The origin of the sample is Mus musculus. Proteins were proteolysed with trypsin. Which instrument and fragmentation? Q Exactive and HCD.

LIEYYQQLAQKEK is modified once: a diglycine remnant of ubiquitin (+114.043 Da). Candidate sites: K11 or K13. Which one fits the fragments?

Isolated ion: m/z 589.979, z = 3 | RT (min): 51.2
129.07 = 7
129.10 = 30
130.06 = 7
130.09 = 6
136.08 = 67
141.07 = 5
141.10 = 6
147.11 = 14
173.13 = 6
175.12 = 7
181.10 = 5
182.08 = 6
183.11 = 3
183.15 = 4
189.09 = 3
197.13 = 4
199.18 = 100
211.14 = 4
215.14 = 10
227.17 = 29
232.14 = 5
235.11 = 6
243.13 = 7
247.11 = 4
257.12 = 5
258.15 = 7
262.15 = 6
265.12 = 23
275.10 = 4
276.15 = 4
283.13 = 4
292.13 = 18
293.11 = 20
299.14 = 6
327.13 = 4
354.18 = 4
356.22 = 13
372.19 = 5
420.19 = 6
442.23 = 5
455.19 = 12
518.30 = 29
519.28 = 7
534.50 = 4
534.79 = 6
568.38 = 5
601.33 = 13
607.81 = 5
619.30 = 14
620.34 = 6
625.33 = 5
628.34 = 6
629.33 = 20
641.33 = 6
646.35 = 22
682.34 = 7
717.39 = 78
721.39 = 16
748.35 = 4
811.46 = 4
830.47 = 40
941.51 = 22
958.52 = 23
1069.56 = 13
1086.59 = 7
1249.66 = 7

site: K11 | peptide: LIEYYQQLAQK[GG]EK. K11 fits y(1) at 147.11 and y(2) at 276.15; the alternative, K13, fails to.

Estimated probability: 99%
Ions assigned:
* 199.18 = a(2)
* 717.39 = y(5)
* 136.08 = imm. Y
* 830.47 = y(6)
* 129.10 = y(1)-H2O
* 518.30 = y(3)
* 227.17 = b(2)
* 958.52 = y(7)
* 265.12 = EY-CO internal
* 646.35 = y(4)
* 941.51 = y(7)-NH3
* 629.33 = y(4)-NH3
* 293.11 = EY internal
* 292.13 = YQ internal
* 147.11 = y(1)
* 356.22 = b(3)
* 1069.56 = y(8)-NH3
* 455.19 = YYQ internal
* 215.14 = IE-CO internal
* 243.13 = IE internal
* 682.34 = b(5)
* 1086.59 = y(8)
* 519.28 = b(4)
* 1249.66 = y(9)
* 258.15 = y(2)-H2O
* 628.34 = y(4)-H2O
* 420.19 = YQQ internal
* 534.79 = y(8)-H2O²⁺
* 130.09 = y(1)-NH3
* 299.14 = YY-CO internal
* 625.33 = y(9)²⁺
* 257.12 = QQ internal
* 372.19 = K[GG]E internal
* 276.15 = y(2)
* 354.18 = K[GG]E-H2O internal
* 327.13 = YY internal
* 275.10 = EY-H2O internal